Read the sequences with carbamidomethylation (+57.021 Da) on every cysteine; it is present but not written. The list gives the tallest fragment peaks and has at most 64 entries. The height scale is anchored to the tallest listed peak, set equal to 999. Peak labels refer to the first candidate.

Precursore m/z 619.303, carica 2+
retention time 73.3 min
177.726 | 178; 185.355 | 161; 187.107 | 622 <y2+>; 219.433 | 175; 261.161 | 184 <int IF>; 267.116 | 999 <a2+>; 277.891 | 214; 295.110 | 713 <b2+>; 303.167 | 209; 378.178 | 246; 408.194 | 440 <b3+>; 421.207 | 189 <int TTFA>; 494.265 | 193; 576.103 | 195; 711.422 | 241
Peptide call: MYIFFTTFAP
P(correct): 0.90
Mods: none
Calculated monoisotopic mass: 1236.5889 Da
Intensity explained: 63%
Bonds covered: 3 of 9
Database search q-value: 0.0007
Protein: Fibulin-2 (Fbln2, P37889)
Protein's organism: Mus musculus
Stretches of unproven order: M1-Y2, F4-F8, A9-P10

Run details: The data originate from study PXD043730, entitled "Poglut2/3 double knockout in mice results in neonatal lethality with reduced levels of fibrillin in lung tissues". The material is from Mus musculus. The sample was digested using trypsin. Instrument used: Q Exactive. Fragmentation used: HCD.